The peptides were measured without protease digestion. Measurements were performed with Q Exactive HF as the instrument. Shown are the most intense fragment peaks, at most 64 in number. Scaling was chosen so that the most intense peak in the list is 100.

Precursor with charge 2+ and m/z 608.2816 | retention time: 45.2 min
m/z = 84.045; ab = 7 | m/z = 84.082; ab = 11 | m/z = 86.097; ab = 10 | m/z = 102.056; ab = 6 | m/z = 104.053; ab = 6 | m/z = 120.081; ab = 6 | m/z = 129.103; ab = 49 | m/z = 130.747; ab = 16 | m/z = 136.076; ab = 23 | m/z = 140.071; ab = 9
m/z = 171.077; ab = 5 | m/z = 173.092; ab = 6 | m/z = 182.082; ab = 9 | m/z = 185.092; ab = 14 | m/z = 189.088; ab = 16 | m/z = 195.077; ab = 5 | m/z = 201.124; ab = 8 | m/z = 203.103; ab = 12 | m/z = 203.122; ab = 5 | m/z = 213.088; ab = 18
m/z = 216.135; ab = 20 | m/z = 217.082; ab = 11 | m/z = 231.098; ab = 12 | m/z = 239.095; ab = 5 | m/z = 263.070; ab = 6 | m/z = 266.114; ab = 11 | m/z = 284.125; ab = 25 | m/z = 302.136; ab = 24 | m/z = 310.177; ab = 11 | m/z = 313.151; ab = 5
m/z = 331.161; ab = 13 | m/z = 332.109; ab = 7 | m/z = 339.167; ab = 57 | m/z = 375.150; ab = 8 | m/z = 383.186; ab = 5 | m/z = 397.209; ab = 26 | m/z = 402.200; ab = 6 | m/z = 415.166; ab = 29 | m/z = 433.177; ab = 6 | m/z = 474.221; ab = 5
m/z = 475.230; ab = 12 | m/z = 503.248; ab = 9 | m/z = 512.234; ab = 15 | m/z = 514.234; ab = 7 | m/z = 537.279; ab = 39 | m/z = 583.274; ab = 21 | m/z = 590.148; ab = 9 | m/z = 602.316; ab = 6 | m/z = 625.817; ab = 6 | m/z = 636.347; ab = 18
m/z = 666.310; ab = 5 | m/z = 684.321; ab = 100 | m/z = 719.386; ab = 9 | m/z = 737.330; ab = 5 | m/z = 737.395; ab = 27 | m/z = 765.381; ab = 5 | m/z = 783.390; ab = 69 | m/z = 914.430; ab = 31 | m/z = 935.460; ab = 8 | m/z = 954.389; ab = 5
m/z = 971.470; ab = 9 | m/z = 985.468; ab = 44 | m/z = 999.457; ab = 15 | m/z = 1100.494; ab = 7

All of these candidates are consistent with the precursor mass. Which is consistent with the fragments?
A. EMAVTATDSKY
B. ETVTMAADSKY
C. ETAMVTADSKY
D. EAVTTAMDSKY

Option C.

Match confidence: confident
Peak identities:
m/z 84.045: imm. E-H2O
m/z 84.082: imm. K-NH3
m/z 102.056: a1
m/z 104.053: imm. M
m/z 136.076: imm. Y
m/z 173.092: TA internal
m/z 182.082: y1
m/z 201.124: VT internal
m/z 203.103: a2
m/z 213.088: b2-H2O
m/z 216.135: SK internal
m/z 231.098: b2
m/z 284.125: b3-H2O
m/z 302.136: b3
m/z 310.177: y2
m/z 313.151: DSK-H2O internal
m/z 331.161: DSK internal
m/z 375.150: TADS internal
m/z 397.209: y3
m/z 402.200: ADSK internal
m/z 415.166: b4-H2O
m/z 433.177: b4
m/z 512.234: y4
m/z 514.234: b5-H2O
m/z 583.274: y5
m/z 666.310: y6-H2O
m/z 684.321: y6
m/z 765.381: y7-H2O
m/z 783.390: y7
m/z 914.430: y8
m/z 985.468: y9